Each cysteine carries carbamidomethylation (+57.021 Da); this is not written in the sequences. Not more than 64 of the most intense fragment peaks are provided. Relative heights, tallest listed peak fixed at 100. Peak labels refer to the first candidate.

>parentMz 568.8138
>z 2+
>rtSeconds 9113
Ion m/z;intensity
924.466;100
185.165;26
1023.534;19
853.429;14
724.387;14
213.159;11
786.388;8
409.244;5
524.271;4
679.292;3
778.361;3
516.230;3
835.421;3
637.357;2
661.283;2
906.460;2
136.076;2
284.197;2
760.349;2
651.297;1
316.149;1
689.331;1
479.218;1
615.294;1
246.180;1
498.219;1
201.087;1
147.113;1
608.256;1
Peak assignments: 147.11 = y1 +K, 246.18 = y2 +V, 409.24 = y3 +Y, 524.27 = y4 +D, 637.36 = y5 +L, 724.39 = y6 +S, 853.43 = y7 +E, 924.47 = y8 +A, 1023.53 = y9 +V, 213.16 = b2 +IV, 284.20 = b3 +A, 835.42 = y7-H2O, 906.46 = y8-H2O, 185.17 = a2, 201.09 = int(AE), 316.15 = int(SLD), 136.08 = immonium Y
ID: IVAESLDYVK [0.99]
Mass error: +0.5 ppm | Share of listed intensity explained: 88% | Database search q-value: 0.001 | Measured neutral mass: 1135.613 Da | Residues whose order the peaks leave open: none

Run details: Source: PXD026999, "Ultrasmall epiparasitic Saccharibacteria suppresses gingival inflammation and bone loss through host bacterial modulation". The biological source of the sample is Schaalia odontolytica. Digestion protease: trypsin. Instrument | Orbitrap Fusion.